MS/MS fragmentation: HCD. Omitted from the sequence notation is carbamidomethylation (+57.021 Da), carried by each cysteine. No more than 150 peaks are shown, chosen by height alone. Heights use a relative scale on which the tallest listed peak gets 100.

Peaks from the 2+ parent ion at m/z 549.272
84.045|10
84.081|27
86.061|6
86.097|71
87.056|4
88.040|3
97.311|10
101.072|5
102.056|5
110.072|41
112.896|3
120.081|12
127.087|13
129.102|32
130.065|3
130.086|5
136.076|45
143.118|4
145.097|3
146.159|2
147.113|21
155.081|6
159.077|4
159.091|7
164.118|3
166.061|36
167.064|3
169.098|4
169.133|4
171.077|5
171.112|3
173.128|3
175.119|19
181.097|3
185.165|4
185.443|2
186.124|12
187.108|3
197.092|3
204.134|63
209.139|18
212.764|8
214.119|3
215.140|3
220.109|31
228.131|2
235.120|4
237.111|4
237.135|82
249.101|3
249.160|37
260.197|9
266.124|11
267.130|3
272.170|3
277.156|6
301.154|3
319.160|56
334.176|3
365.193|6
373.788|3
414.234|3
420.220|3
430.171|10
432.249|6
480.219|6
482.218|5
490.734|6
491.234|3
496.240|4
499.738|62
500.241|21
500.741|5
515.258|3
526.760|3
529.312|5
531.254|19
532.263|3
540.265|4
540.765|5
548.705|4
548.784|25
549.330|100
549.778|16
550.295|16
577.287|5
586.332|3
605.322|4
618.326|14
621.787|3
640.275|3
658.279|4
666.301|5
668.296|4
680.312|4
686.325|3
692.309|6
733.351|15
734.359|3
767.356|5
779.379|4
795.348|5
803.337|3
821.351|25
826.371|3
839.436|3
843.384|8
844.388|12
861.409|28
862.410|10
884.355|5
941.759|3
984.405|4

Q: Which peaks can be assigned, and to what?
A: 147.113: y1, 204.134: y2, 319.160: y3, 432.249: y4, 618.326: y5, 733.351: y6, 861.409: y7, 499.738: y8 2+, 237.135: b2, 365.193: b3, 480.219: b4, 666.301: b5, 779.379: b6, 129.102: y1-H2O, 130.086: y1-NH3, 186.124: y2-H2O, 187.108: y2-NH3, 414.234: y4-H2O, 301.154: y5-NH3 2+, 844.388: y7-NH3, 490.734: y8-H2O 2+, 209.139: a2, 540.265: p-H2O 2+, 266.124: int(HQ), 430.171: int(QDW), 84.045: immonium Q-NH3, 84.081: immonium K-NH3, 86.097: immonium L/I, 88.040: immonium D, 101.072: immonium Q, 110.072: immonium H, 159.091: immonium W, 267.130: int(HQ) 13C, 491.234: y8-H2O 2+ 13C, 500.241: y8 2+ 13C, 500.741: y8 2+ 13C2, 540.765: p-H2O 2+ 13C, 734.359: y6 13C, 862.410: y7 13C

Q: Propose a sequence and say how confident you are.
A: VHQDWLN(+0.98)GK
Probability: 0.99
Runners-up: -

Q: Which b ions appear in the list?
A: b2, b3, b4, b5 and b6.

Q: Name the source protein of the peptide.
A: Immunoglobulin heavy constant gamma 2 (IGHG2, P01859), residues 188 to 196.

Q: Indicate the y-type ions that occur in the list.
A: y1, y2, y3, y4, y5, y6, y7 and y8.

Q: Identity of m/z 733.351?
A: The ion at m/z 733.351 is y6, corresponding to the last 6 residues (DWLNGK), charge 1+.